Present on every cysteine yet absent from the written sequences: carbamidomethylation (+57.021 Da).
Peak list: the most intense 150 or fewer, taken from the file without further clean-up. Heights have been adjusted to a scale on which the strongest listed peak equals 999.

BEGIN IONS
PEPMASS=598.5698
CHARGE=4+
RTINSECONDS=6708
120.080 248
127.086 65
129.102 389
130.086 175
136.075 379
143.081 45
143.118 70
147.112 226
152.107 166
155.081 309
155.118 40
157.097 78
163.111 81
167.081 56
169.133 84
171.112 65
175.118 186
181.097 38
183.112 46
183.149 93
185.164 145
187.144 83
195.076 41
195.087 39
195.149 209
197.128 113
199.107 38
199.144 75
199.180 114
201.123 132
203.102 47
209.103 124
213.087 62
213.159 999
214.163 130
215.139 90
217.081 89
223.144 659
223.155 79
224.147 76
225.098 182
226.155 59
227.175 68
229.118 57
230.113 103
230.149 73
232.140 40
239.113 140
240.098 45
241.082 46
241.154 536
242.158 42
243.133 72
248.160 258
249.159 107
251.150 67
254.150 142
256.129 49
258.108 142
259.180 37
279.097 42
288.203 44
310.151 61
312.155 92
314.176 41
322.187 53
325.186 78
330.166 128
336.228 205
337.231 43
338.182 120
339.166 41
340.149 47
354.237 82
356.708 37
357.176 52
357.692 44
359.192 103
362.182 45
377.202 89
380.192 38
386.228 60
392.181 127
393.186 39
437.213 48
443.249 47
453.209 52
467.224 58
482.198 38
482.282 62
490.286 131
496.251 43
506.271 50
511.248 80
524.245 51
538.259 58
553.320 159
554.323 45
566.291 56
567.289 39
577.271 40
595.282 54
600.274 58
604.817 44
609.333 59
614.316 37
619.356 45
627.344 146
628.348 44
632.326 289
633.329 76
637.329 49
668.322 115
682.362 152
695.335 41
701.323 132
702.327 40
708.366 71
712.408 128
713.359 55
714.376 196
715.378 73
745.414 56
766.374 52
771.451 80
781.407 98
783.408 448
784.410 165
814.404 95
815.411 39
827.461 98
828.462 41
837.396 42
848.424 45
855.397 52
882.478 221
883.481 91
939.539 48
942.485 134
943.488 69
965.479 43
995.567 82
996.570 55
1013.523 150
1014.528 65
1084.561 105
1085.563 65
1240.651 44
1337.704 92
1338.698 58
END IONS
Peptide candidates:
1. [Delta:H(2)C(2)]-LTLYDIAHTPGVAADLSHIETK - 0.90
Precursor mass error: +0.8 ppm; Explained intensity: 50%; Bond coverage: 17 of 21; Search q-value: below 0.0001; Organism: Homo sapiens; Observed mass: 2390.250 Da
What each peak is:
129.102	y1-H2O
130.086	y1-NH3
136.075	immonium Y
147.112	y1
213.159	a2
214.163	a2 isotope
223.144	b2-H2O
224.147	b2-H2O isotope
230.149	y2-H2O
241.154	b2
242.158	b2 isotope
248.160	y2
254.150	int PGV
256.129	int TPG
258.108	int AAD
310.151	int AHT
314.176	y5 2+
322.187	int IAH
325.186	int PGVA
336.228	b3-H2O
337.231	b3-H2O isotope
338.182	int LSH
354.237	b3
357.176	int VAAD
357.692	y6 2+
359.192	y3-H2O
362.182	int HIE-H2O
377.202	y3
380.192	int HIE
392.181	int LYD
393.186	int HTPG
437.213	int DIAH
453.209	int DLSH
467.224	int SHIE
490.286	y4
511.248	int PGVAAD
604.817	b11 2+
609.333	y5-H2O
614.316	b5-H2O
627.344	y5
628.348	y5 isotope
632.326	b5
633.329	b5 isotope
714.376	y6
715.378	y6 isotope
745.414	b6
827.461	y7
828.462	y7 isotope
942.485	y8
943.488	y8 isotope
1013.523	y9
1014.528	y9 isotope
1084.561	y10
1085.563	y10 isotope
1240.651	y12
1337.704	y13
1338.698	y13 isotope

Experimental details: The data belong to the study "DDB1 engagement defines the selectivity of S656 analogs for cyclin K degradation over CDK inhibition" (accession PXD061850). Organism(s): Homo sapiens. Recorded for this sample: strain: OCI-AML5; material: cells. Proteins were proteolysed with trypsin. MS2 spectra: HCD, acquired on Q Exactive HF.